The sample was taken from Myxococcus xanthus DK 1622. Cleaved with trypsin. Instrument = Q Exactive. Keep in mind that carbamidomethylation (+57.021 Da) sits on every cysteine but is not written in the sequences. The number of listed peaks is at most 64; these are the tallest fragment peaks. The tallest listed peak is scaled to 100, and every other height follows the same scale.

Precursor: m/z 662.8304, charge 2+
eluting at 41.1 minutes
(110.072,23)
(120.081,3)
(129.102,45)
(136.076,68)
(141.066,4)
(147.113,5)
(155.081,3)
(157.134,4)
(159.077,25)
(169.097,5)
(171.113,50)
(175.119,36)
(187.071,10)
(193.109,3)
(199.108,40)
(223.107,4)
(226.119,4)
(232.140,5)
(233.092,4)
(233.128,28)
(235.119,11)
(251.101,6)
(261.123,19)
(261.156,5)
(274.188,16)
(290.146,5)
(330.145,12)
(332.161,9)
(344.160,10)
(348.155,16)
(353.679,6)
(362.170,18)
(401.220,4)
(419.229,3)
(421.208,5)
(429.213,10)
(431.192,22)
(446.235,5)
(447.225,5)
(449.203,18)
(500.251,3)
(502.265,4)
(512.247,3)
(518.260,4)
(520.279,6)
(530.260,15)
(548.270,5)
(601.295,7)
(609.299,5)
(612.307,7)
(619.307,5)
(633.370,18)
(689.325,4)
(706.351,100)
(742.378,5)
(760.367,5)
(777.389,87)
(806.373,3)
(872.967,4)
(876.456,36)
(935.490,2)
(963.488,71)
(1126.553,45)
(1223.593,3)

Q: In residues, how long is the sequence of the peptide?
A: It has 12 residues.

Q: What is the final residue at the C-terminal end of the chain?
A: It is arginine (R).

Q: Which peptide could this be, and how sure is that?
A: TPYSVAPYGVDR
ID confidence: confident, 99%
Runners-up: none close

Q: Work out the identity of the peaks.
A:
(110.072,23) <?>
(120.081,3) <?>
(129.102,45) <?>
(136.076,68) <imm. Y>
(141.066,4) <?>
(147.113,5) <?>
(155.081,3) <?>
(157.134,4) <?>
(159.077,25) <?>
(169.097,5) <int(AP)>
(171.113,50) <a2>
(175.119,36) <y1>
(187.071,10) <?>
(193.109,3) <?>
(199.108,40) <b2>
(223.107,4) <int(YS-CO)>
(226.119,4) <?>
(232.140,5) <?>
(233.092,4) <int(YS-H2O)>
(233.128,28) <int(PY-CO)>
(235.119,11) <?>
(251.101,6) <int(YS)>
(261.123,19) <int(PY)>
(261.156,5) <?>
(274.188,16) <?>
(290.146,5) <y2>
(330.145,12) <int(PYS-H2O)>
(332.161,9) <int(APY)>
(344.160,10) <b3-H2O>
(348.155,16) <int(PYS)>
(353.679,6) <y6(2+)>
(362.170,18) <b3>
(401.220,4) <?>
(419.229,3) <?>
(421.208,5) <a4>
(429.213,10) <y4-NH3>
(431.192,22) <b4-H2O>
(446.235,5) <y4>
(447.225,5) <int(PYSV)>
(449.203,18) <b4>
(500.251,3) <?>
(502.265,4) <?>
(512.247,3) <?>
(518.260,4) <int(PYSVA)>
(520.279,6) <a5>
(530.260,15) <b5-H2O>
(548.270,5) <b5>
(601.295,7) <b6-H2O>
(609.299,5) <y5>
(612.307,7) <y11(2+)>
(619.307,5) <b6>
(633.370,18) <?>
(689.325,4) <y6-NH3>
(706.351,100) <y6>
(742.378,5) <?>
(760.367,5) <y7-NH3>
(777.389,87) <y7>
(806.373,3) <?>
(872.967,4) <?>
(876.456,36) <y8>
(935.490,2) <?>
(963.488,71) <y9>
(1126.553,45) <y10>
(1223.593,3) <?>

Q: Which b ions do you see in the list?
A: b2, b3, b4, b5 and b6.